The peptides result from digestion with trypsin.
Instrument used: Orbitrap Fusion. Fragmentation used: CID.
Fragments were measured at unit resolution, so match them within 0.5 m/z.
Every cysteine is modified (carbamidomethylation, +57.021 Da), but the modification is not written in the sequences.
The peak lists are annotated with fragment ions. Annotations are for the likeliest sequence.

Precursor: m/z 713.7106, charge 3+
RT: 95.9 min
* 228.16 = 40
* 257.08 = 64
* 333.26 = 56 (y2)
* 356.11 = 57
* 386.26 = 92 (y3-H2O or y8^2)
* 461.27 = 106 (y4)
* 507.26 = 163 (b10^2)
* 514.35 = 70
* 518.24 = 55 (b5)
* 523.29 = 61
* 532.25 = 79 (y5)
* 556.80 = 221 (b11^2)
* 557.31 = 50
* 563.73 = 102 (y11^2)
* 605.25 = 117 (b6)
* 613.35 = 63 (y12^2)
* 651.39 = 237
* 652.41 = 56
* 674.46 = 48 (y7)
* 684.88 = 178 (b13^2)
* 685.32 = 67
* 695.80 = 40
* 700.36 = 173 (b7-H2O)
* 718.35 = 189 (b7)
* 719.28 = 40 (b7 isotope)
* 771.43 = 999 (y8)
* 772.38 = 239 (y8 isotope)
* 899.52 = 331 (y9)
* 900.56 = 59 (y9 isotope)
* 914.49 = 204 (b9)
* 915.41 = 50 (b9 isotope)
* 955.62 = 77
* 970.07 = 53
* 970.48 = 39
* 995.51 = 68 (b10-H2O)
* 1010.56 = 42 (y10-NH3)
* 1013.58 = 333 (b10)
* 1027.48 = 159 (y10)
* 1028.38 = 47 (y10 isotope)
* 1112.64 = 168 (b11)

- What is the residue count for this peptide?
  Peptide length = 21 residues.

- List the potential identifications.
  ALDM[Oxidation]ASLPVVVQQPAAAGAWK
Reliability: 0.99
Lower-ranked matches: none

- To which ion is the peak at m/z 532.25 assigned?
  m/z 532.25 is labelled y5, which refers to the last 5 residues (AGAWK), charge 1+.

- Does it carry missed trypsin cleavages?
  It has none.

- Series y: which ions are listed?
  y2, y4, y5, y7, y8, y9, y10, y11 and y12.